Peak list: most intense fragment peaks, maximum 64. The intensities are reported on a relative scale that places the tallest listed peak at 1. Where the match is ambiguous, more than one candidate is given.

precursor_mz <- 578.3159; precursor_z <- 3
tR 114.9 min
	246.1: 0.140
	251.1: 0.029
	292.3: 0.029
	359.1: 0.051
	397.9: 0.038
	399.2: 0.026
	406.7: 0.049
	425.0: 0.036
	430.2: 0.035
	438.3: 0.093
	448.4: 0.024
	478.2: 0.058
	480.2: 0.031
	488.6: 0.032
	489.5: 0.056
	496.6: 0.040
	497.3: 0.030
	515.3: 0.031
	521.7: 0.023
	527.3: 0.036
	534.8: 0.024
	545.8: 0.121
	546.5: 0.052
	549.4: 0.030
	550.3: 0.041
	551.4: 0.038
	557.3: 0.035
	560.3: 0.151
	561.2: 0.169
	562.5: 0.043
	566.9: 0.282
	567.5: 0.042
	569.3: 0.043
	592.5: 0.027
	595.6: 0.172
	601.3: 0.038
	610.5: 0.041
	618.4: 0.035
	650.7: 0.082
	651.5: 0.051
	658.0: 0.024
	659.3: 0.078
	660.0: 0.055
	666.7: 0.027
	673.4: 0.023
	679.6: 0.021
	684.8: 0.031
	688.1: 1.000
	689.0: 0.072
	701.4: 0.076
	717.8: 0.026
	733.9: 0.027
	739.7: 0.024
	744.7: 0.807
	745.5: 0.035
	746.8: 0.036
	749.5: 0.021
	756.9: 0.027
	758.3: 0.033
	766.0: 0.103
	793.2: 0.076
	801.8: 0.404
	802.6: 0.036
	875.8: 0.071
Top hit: MNIGQVLELHLGMAAK[Label:13C(6)15N(2)] (near certain, 99%)
Chemical formula: C69[13C]6H129N19[15N]2O21S2
Calculated mass: 1731.9255 Da
Error: +0.2 ppm
Matched intensity: 50%
Cleavages seen: 5 of 15
Source protein: DNA-directed RNA polymerase subunit beta (rpoB, A6QEJ4)
Organism: Staphylococcus aureus
Observed mass: 1731.926 Da
Peak identities:
b2: 246.1
b3: 359.1
y10++: 545.8
y11++: 595.6
y12-H2O++ or y12-NH3++: 650.7
y13++: 688.1
y14++: 744.7
y15++: 801.8

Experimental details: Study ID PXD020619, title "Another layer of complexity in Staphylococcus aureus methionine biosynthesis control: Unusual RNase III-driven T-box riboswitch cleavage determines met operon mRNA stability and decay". Sample organism: Staphylococcus aureus subsp. aureus str. Newman. Protease used: trypsin. Fragmented by CID. MS2 resolution: low (0.5 m/z tolerance).